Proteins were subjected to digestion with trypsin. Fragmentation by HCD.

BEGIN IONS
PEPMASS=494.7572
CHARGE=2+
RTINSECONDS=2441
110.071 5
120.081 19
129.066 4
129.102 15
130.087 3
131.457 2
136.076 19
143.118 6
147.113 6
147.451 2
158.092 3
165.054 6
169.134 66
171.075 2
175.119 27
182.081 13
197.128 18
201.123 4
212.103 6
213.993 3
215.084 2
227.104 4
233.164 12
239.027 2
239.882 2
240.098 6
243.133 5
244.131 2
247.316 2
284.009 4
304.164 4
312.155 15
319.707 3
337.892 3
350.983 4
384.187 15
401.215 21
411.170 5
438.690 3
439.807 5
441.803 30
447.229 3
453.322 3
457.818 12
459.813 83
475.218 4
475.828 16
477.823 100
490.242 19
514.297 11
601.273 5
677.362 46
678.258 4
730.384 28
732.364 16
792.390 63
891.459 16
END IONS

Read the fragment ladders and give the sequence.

The precursor's neutral mass is 987.500 Da, given m/z 494.7572 and charge 2+.

y series, C-terminal residue first, counted from water plus a proton (19.018):
y1 175.119: +156.101 = R
y2 304.164: +129.045 = E
y3 401.215: +97.051 = P
y4 514.297: +113.082 = L/I
y5 677.362: +163.065 = Y
y6 792.390: +115.028 = D
y7 891.459: +99.069 = V
Gap between the last y ion and the whole peptide (MH+): 97.05 = P

b series, N-terminal residue first, counted from a proton (1.007):
b2 197.128: +196.121 = a gap consistent with P + V
b3 312.155: +115.027 = D
b4 475.218: +163.063 = Y

Spectrum assigned to PVDYLPER (calc. 987.503 Da). The steps do not tell L from I, so the letters chosen there are not shown by the ladders.

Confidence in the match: very high
Peak assignments: y1 175.119; y2 304.164; y3 401.215; y4 514.297; y5 677.362; y6 792.390; y7 891.459; b2 197.128; b3 312.155; b4 475.218; y1-NH3 158.092; y3-NH3 384.187; a2 169.134; int PE 227.104; immonium Y 136.076